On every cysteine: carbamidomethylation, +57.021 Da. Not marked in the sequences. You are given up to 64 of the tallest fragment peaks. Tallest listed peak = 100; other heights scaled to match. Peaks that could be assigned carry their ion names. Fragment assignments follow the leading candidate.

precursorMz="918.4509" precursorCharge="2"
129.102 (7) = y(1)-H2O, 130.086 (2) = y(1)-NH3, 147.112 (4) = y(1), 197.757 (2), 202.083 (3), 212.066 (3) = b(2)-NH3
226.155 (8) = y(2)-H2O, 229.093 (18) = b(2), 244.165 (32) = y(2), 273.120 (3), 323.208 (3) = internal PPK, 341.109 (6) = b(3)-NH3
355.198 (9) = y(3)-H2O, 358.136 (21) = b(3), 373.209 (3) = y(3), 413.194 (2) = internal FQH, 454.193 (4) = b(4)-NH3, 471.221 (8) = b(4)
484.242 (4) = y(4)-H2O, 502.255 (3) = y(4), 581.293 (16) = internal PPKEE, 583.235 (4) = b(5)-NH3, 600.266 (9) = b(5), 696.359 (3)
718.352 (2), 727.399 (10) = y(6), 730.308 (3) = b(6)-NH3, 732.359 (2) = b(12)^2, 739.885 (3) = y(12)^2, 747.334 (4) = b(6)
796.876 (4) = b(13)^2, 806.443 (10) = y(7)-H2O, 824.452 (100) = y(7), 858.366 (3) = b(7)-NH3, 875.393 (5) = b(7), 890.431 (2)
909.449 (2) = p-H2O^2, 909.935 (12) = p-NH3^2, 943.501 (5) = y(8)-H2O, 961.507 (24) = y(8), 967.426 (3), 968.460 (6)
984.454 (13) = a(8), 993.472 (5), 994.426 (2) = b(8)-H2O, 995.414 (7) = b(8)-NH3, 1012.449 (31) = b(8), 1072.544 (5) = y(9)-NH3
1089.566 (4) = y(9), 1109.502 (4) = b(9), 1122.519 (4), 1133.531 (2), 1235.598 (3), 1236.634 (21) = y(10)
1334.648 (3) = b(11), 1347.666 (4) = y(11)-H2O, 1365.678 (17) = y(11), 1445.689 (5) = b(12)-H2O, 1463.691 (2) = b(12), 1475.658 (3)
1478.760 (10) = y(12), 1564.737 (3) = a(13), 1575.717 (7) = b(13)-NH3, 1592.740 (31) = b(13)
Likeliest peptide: NNELEFQHPPKEEPK
Posterior probability: 0.99
PTMs: none | Elemental formula: C81H122N22O27 | Precursor mass error: +1.2 ppm | Share of listed intensity explained: 93% | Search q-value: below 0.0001 | Protein's organism: Sordaria macrospora | Neutral mass: 1834.887 Da | Order not fixed by the main ion series: P10-K11

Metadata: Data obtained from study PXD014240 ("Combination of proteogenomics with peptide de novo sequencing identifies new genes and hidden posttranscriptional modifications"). Organism(s): Sordaria macrospora. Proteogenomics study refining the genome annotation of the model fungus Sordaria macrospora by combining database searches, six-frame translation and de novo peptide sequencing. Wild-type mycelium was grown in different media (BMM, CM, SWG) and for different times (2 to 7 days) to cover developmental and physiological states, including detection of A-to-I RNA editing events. Sample conditions: strain: R19027 (wild type); genotype: wild type; genome: PRJNA391581; material: mycelium; time: 7 days; medium: BMM liquid medium; method: trypsin digestion, pH 8. Proteolytic enzyme: trypsin.